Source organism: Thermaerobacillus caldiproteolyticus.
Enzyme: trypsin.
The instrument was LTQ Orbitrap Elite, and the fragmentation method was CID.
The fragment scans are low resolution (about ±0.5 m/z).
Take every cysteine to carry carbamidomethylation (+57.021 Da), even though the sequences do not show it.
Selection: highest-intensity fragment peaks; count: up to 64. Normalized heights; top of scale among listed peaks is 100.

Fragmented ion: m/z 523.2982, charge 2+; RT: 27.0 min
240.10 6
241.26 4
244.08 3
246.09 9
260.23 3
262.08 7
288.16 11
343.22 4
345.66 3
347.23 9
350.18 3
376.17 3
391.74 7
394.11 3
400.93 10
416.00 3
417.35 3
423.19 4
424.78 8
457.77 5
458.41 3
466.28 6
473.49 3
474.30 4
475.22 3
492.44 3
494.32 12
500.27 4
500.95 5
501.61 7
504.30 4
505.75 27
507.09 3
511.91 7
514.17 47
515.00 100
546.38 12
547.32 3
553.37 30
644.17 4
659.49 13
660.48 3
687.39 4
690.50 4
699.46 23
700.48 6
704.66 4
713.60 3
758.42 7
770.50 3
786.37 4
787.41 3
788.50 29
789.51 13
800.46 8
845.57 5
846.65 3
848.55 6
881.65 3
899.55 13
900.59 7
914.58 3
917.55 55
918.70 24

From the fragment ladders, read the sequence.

Precursor: m/z 523.2982; charge: 2+; neutral mass: 1044.582 Da.

y ions in order from the C-terminus, measured from water plus a proton (19.018):
y2 260.23: +241.21 = a mass that would fit K/Q + L/I
y3 347.23: +87.00 = S
y5 546.38: +199.15 = a mass that would fit A + K/Q
y6 659.49: +113.11 = L/I
y7 788.50: +129.01 = E
y8 917.55: +129.05 = E
Remaining mass between the last y ion and MH+: 128.04 = K/Q

The b series goes from the N-terminus, and its starting value is a proton (1.007):
b? 500.27: +499.26 = a stretch that the mass alone does not identify
b? 699.46: +199.19 = a mass that would fit A + K/Q
b? 786.37: +86.91 = S
b? 899.55: +113.18 = L/I
From: last b ion; to: whole peptide (MH+ - H2O); difference: 128.03 = K/Q

These steps get as far as (K/Q)EEL[gap 199.19]SL(K/Q), leaving the gaps open. Leu and Ile weigh the same, so both are written L.

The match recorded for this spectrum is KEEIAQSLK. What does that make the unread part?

- AQ: calculated 199.096, observed 199.19
Whole peptide: calculated 1044.582 Da, measured 1044.582.

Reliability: 0.99
What each peak is:
m/z 260.23: y2
m/z 347.23: y3
m/z 546.38: y5
m/z 659.49: y6
m/z 788.50: y7
m/z 917.55: y8
m/z 500.27: b4
m/z 699.46: b6
m/z 786.37: b7
m/z 899.55: b8
m/z 458.41: y4-NH3
m/z 770.50: y7-H2O
m/z 240.10: b2-H2O
m/z 553.37: b5-H2O
m/z 758.42: a7
m/z 514.17: precursor-H2O^2
m/z 547.32: y5 iso1
m/z 660.48: y6 iso1
m/z 700.48: b6 iso1
m/z 789.51: y7 iso1
m/z 918.70: y8 iso1